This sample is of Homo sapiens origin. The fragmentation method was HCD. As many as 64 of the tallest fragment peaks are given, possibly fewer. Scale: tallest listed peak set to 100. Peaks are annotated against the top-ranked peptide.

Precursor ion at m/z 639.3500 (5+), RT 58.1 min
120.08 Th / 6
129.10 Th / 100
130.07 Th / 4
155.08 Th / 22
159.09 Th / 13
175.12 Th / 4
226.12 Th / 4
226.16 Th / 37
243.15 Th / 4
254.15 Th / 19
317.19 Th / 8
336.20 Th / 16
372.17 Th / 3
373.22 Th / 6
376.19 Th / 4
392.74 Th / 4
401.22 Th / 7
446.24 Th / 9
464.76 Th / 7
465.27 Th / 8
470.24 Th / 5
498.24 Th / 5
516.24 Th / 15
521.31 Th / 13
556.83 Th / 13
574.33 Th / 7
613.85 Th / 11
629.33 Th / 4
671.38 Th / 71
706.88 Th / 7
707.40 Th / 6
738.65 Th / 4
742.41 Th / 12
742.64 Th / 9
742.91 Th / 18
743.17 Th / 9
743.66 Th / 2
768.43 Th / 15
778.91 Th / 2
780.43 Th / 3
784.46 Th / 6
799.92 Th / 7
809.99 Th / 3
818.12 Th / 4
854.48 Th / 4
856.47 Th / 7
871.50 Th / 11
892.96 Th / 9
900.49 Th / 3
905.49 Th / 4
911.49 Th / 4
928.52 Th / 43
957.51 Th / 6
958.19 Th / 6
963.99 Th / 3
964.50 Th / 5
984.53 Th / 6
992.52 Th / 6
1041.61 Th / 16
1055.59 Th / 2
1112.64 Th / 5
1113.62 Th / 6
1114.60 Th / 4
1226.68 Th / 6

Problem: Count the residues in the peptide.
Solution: The peptide is 29 residues long.

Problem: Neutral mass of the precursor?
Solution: Neutral mass = 5 × (m/z − 1.00728) = 3191.714 Da.

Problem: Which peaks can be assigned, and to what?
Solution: 120.08 is immonium F, 155.08 is int PG, 159.09 is immonium W, 175.12 is y1, 226.16 is b2, 243.15 is int NK, 254.15 is int PGV, 317.19 is y3, 336.20 is y6(2+), 372.17 is int AWN, 376.19 is int FDL, 392.74 is y7(2+), 401.22 is int PGVF, 446.24 is y4, 464.76 is y9(2+), 465.27 is y9(2+) iso1, 516.24 is int PGVFD, 521.31 is y10(2+), 556.83 is y11(2+), 574.33 is y5, 613.85 is y12(2+), 629.33 is int PGVFDL, 671.38 is y6, 706.88 is y13(2+), 742.41 is y14(2+), 742.91 is y14(2+) iso1, 780.43 is y21(3+), 784.46 is y7, 799.92 is y15(2+), 818.12 is y22(3+), 854.48 is b8, 856.47 is y23(3+), 871.50 is y8, 892.96 is y16(2+), 905.49 is y24(3+), 911.49 is y9-NH3, 928.52 is y9, 957.51 is y26(3+), 992.52 is y18(2+), 1041.61 is y10, 1112.64 is y11, 1226.68 is y12

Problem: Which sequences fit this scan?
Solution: PKPGVFDLINKAKWDAWNALGSLPKEAAR (0.90)

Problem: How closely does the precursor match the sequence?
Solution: The m/z should be 639.3522 in theory, so the error is -3.4 ppm.

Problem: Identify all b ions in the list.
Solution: b2 and b8.

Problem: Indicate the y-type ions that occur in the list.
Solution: y1, y3, y4, y5, y6, y7, y8, y9, y10, y11, y12, y13, y14, y15, y16, y18, y21, y22, y23, y24 and y26.